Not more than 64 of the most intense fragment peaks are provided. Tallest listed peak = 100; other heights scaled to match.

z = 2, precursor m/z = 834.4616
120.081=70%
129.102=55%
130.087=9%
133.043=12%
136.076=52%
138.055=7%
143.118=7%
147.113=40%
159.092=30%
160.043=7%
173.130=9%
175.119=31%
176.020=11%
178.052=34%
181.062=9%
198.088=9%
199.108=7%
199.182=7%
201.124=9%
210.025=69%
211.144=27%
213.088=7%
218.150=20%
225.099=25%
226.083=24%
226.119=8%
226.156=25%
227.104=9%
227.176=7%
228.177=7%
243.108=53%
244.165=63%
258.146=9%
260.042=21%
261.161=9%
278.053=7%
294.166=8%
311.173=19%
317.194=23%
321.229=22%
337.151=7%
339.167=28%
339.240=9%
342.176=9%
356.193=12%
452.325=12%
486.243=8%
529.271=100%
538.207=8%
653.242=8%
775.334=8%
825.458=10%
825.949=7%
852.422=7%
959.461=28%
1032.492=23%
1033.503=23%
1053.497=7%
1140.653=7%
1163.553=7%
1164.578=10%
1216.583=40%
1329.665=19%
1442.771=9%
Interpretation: KPLIGTVLAMDPDAAR
Posterior probability: 99%
Modified residues: none; Formula: C73H126N20O22S; Calculated mass: 1666.9076 Da; Mass error: +0.6 ppm; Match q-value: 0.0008; Protein match: Cadherin-5 (CDH5, P33151)
Interpreted peaks:
120.081=70% ?
129.102=55% ?
130.087=9% ?
133.043=12% ?
136.076=52% ?
138.055=7% ?
143.118=7% ?
147.113=40% ?
159.092=30% ?
160.043=7% ?
173.130=9% ?
175.119=31% y1
176.020=11% ?
178.052=34% ?
181.062=9% ?
198.088=9% ?
199.108=7% ?
199.182=7% ?
201.124=9% ?
210.025=69% ?
211.144=27% ?
213.088=7% ?
218.150=20% ?
225.099=25% ?
226.083=24% ?
226.119=8% ?
226.156=25% b2
227.104=9% ?
227.176=7% ?
228.177=7% ?
243.108=53% ?
244.165=63% ?
258.146=9% internal-GTV
260.042=21% ?
261.161=9% ?
278.053=7% ?
294.166=8% ?
311.173=19% ?
317.194=23% y3
321.229=22% b3-18
337.151=7% ?
339.167=28% ?
339.240=9% b3
342.176=9% ?
356.193=12% ?
452.325=12% b4
486.243=8% ?
529.271=100% y5
538.207=8% ?
653.242=8% ?
775.334=8% y7
825.458=10% precursor-18(2+)
825.949=7% precursor-17(2+)
852.422=7% ?
959.461=28% y9
1032.492=23% ?
1033.503=23% ?
1053.497=7% ?
1140.653=7% ?
1163.553=7% ?
1164.578=10% ?
1216.583=40% y12
1329.665=19% ?
1442.771=9% y14

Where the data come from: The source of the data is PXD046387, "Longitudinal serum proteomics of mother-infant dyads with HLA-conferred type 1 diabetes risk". Taxon: Homo sapiens. Experimental condition: material: serum; clinical group: HLA-conferred type 1 diabetes risk. Protease for the digest: trypsin. Recorded with HCD fragmentation (instrument: Q Exactive HF).